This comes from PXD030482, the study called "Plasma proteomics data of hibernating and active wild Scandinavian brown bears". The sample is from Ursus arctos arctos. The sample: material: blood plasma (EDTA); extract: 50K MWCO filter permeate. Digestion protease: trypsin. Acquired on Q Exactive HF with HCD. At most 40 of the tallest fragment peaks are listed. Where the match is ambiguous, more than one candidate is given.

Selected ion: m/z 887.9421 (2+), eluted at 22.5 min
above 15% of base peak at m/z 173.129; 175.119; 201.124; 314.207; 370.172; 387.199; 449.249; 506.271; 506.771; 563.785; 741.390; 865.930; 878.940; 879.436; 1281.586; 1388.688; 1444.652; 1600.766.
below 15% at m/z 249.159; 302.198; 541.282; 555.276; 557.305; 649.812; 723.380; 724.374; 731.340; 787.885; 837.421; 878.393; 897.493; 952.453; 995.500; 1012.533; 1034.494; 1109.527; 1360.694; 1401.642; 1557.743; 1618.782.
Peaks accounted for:
y1	175.119
y10^2	563.785
b15	1600.766
y8^2	449.249
precursor-17^2	879.436
b2	201.124
y7	741.390
y3	387.199
a2	173.129
y3-17	370.172
precursor-18^2	878.940
b3	314.207
y12-17	1281.586
b13	1388.688
y13-17	1444.652
b9	1034.494
y7-18	723.380
a13	1360.694
y14-17	1557.743
y14^2	787.885
y10-17^2	555.276
y8	897.493
y15^2	837.421
y13^2	731.340
y10-17	1109.527
y12^2	649.812
b8	878.393
y7-17	724.374
y9	1012.533
y5	557.305
y9-17	995.500
Matches:
  TVIYGDNDRPSGIPDR - 99%
PTMs: none
Monoisotopic mass: 1773.8646 Da
Bonds covered: 11 of 15
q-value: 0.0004
From protein: Ig-like domain-containing protein (A0A452TR62)
Protein positions: 70-85
Neutral mass: 1773.870 Da
Order taken from the database: G5-D6, P10-S11, G12-I13, P14-D15